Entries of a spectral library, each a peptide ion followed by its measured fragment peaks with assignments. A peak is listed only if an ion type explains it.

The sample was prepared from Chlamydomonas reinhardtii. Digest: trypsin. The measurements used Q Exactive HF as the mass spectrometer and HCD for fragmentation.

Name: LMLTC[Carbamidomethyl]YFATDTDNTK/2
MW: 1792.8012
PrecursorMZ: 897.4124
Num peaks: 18
120.081 50 immonium F
129.102 25 y1-H2O
130.087 21 y1-NH3
136.076 38 immonium Y
147.113 31 y1
187.145 19 int LT-CO
215.139 30 int LT
216.098 18 int NT
217.137 100 a2
245.132 98 b2
362.205 21 y3
578.277 33 y5
794.357 30 y7
865.391 41 y8
1012.462 46 y9
1175.535 32 y10
1335.543 24 y11
1436.614 22 y12
Certainty: confident, 99%

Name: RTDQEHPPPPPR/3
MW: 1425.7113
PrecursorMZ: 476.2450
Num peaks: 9
110.072 100 immonium H
175.119 73 y1
282.168 60 y5++
330.695 52 y6++
384.175 27 b6++
466.278 56 y4
563.330 51 y5
630.283 56 b5
660.383 44 y6
Certainty: confident, 99%

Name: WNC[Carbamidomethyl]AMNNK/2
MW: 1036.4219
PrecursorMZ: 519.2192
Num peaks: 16
129.102 24 y1-H2O
130.086 6 y1-NH3
147.112 11 y1
159.092 100 immonium W
244.129 6 y2-NH3
261.156 13 y2
284.103 29 b2-NH3
301.129 7 b2
346.118 8 int NC[Carbamidomethyl]A
358.174 5 y3-NH3
375.199 18 y3
506.240 13 y4
577.277 11 y5
737.307 13 y6
834.320 5 y7-NH3
851.349 12 y7
Certainty: confident, 99%

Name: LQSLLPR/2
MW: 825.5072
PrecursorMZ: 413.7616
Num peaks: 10
158.092 37 y1-NH3
175.119 38 y1
225.123 16 b2-NH3
242.150 15 b2
255.145 31 y2-NH3
272.172 30 y2
348.215 14 y6-H2O++
498.336 12 y4
585.372 100 y5
696.408 19 y6-NH3
Certainty: confident, 99%

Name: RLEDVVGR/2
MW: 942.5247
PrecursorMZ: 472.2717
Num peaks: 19
112.087 29 immonium R-NH3
157.108 14 y1-H2O
158.092 32 y1-NH3
175.119 72 y1
215.114 32 y2-NH3
399.234 9 b3
430.277 75 y4
463.757 100 p-NH3++
497.236 17 b4-NH3
514.262 83 b4
545.305 17 y5
596.302 8 b5-NH3
613.332 39 b5
674.346 16 y6
684.400 9 a6
695.368 8 b6-NH3
712.400 17 b6
769.422 13 b7
787.432 35 y7
Certainty: confident, 99%